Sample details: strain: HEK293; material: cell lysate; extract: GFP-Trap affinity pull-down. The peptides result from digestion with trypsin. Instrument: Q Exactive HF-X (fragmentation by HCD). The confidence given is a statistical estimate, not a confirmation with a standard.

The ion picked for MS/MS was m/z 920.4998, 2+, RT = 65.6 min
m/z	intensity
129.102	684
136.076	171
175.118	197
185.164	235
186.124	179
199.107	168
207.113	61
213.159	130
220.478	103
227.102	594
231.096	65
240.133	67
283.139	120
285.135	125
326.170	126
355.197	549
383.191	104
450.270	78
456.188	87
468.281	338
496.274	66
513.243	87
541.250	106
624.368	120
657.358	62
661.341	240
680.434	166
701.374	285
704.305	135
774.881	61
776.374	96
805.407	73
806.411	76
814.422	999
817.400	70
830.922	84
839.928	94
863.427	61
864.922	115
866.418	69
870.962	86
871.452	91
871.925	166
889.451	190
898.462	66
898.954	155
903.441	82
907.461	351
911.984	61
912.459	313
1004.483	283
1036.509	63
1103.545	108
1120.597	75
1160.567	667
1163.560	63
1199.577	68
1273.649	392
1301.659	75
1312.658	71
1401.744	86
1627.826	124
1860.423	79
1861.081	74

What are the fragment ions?
y1 at 175.12; a2 at 185.16; internal-PE-CO at 199.11; b2 at 213.16; internal-PE at 227.10; internal-PEK at 355.20; internal-LPEK at 468.28; internal-PEKLGV at 624.37; y5 at 661.34; b6 at 680.43; y12++ at 701.37; y6 at 776.37; y14++ at 814.42; y15++ at 870.96; y7 at 889.45; parent-NH3++ at 911.98; y8 at 1004.48; y9 at 1103.55; y10 at 1160.57; y11 at 1273.65; y12 at 1401.74; y14 at 1627.83

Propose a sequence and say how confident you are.
VLPEKLGVDLDAQTWR [very high, 99%]